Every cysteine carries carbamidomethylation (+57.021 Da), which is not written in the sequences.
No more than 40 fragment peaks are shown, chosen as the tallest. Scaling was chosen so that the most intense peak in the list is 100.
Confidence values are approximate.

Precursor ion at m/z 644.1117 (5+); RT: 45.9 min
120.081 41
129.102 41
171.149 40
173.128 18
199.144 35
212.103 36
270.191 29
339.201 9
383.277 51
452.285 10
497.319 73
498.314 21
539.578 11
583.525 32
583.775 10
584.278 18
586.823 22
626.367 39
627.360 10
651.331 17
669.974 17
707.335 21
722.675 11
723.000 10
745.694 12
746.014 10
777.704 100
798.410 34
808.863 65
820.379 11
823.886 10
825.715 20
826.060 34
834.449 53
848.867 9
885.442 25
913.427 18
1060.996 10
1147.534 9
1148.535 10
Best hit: RILNEDGSPNLDFKPEDQPHFDIKDEF with an M+1 precursor
Conf.: very likely
Mods: none
Molecular formula: C143H211N37O48
Share of listed intensity explained: 58%
Backbone bonds with an ion: 13 of 26
Protein: Neudesin (NENF, Q9UMX5)
Position in protein: 146-172
Neutral mass: 3215.522 Da (M+1 peak)
Marked peaks:
ion	m/z
y19(3+)	777.704
b4	497.319
y13(2+)	808.863
b3	383.277
immonium F	120.081
b5	626.367
internal PN	212.103
b7	798.410
b2	270.191
b8	885.442
y17(3+)	707.335
y21(3+)	825.715
y7	913.427
y5	651.331
b19(3+)	722.675
y13(3+)	539.578
y9 isotope	1148.535
y9	1147.534

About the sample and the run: Organism: Homo sapiens. Fragmentation technique: HCD.